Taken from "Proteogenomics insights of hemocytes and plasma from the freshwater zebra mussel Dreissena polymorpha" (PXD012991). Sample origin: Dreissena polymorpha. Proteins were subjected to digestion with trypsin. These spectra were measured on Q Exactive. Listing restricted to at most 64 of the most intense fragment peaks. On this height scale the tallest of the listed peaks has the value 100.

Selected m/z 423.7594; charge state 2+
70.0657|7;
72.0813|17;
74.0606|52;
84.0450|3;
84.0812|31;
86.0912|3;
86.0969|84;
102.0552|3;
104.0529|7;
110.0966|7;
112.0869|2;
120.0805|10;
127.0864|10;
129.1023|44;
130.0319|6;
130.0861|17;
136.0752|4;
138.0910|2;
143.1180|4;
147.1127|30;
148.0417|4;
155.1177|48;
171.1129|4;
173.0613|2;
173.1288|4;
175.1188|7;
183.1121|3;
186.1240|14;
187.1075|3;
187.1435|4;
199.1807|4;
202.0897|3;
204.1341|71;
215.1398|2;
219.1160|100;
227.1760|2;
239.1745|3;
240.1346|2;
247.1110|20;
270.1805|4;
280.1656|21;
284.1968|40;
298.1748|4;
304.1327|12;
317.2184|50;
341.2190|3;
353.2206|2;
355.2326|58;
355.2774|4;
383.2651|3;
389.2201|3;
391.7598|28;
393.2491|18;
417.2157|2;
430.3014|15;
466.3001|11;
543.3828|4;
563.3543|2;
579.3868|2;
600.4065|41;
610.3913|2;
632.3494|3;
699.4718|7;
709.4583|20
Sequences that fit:
1. M(+15.99)VGLIIGK: near certain
Theoretical neutral mass: 845.5045 Da
Cleavages seen: 7 of 7
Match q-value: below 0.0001
Neutral mass: 845.504 Da
Order taken from the database: none
Assigned peaks:
ion	m/z
immonium V	72.0813
immonium K-NH3	84.0812
immonium L/I	86.0969
immonium M	104.0529
y1-H2O	129.1023
y1-NH3	130.0861
int GL-CO	143.1180
y1	147.1127
int GL	171.1129
b2-CH4SO	183.1121
y2-H2O	186.1240
y2-NH3	187.1075
int LI-CO	199.1807
y2	204.1341
a2	219.1160
int LI	227.1760
b3-CH4SO	240.1346
b2	247.1110
int VGL	270.1805
int GLI	284.1968
b3	304.1327
y3	317.2184
b4-CH4SO	353.2206
int VGLI	383.2651
a4	389.2201
precursor-CH4SO(2+)	391.7598
b4	417.2157
y4	430.3014
b5-CH4SO	466.3001
y5	543.3828
b6-CH4SO	579.3868
y6	600.4065
y7	699.4718